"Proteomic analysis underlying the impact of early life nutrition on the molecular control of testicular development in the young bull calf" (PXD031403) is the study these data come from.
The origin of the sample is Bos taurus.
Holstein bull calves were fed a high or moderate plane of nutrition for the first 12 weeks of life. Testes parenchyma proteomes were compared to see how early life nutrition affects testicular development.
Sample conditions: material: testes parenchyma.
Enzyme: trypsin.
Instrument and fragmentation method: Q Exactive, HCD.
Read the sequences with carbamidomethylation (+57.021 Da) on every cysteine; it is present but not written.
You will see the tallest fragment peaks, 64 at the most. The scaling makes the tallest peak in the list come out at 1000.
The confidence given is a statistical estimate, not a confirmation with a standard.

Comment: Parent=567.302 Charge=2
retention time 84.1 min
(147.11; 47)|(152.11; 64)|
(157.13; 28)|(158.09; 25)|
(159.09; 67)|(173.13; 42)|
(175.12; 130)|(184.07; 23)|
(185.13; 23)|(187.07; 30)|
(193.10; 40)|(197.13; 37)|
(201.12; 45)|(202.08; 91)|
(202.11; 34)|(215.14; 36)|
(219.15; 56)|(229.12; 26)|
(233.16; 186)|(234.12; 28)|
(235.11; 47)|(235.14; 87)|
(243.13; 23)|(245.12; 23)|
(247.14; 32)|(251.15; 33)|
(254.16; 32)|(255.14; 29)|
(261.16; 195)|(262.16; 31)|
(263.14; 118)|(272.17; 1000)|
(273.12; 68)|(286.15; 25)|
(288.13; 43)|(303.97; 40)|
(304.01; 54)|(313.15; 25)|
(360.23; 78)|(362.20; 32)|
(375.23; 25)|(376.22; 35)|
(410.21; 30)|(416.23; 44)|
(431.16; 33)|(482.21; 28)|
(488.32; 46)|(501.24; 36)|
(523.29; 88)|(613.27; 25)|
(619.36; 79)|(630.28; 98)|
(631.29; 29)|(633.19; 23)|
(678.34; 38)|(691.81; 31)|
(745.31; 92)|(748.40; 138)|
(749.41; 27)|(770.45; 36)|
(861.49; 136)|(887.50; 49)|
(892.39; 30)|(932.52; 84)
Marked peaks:
  158.09 y1-NH3
  175.12 y1
  184.07 b2-H2O
  202.08 b2
  273.12 b3
  375.23 y3
  488.32 y4
  619.36 y5
  748.40 y6
  861.49 y7
  932.52 y8
Interpretation: NSALEMILSR [almost certain, 99%]
Explained intensity: 19%
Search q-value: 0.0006
Protein: Nesprin-2 (SYNE2, F1MF78)
Protein positions: 2414-2423
Organism: Bos taurus
Observed mass: 1132.589 Da
Residues whose order the peaks leave open: N1-S2, L8-S9
Looks chimeric with: FLVYVANFDENDPR (3+), giving b2 261.16, y2 272.17, b3 360.23, y4 501.24, b4 523.29, y6 745.31